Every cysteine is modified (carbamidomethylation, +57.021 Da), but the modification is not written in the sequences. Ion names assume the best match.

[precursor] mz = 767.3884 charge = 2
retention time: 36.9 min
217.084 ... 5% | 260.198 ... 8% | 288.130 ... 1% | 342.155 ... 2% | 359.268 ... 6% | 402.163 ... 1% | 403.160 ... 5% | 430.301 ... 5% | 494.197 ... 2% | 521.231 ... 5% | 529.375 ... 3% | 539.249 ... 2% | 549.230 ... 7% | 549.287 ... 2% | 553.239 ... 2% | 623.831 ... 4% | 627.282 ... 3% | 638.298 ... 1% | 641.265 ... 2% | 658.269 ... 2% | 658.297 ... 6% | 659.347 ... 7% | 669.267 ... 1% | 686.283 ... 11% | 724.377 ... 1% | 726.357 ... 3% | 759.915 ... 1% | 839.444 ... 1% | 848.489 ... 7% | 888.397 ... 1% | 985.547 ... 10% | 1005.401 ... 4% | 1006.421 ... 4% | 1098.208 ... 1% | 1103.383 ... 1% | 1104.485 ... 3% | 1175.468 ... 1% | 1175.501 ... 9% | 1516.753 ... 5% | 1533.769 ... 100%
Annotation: y2 +LK = 260.198 | y3 +V = 359.268 | y4 +A = 430.301 | y5 +V = 529.375 | y8 +GFD = 848.489 | y9 +H = 985.547 | y11++ +NF = 623.831 | y12++ +A = 659.347 | b2 +SE = 217.084 | b4 +AN = 402.163 | b5 +F = 549.230 | b6 +H = 686.283 | b9 +GFD = 1005.401 | b10 +V = 1104.485 | b11 +A = 1175.501 | b6-NH3 = 669.267 | b9-H2O++ = 494.197 | a6 = 658.297 | precursor = 1533.769 | internal FHG = 342.155
Proposed peptide: SEANFHGFDVAVLK
Conf.: 99%
Other candidates: -
Mods: none; Monoisotopic mass: 1532.7623 Da; Error: -0.1 ppm; Intensity explained: 81%; Source protein: Glycine--tRNA ligase alpha subunit (glyQ, B8H516); Protein positions: 209-222; Organism: Caulobacter vibrioides; Termini: one end was not made by the enzyme; Order taken from the database: S1-E2, G7-D9, L13-K14

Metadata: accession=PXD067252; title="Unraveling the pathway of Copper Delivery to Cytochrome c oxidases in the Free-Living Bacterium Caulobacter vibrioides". The sample was obtained from Caulobacter vibrioides NA1000. Recorded for this sample: strain: NA1000; material: whole cells. Protease: trypsin. Instrument = timsTOF Pro.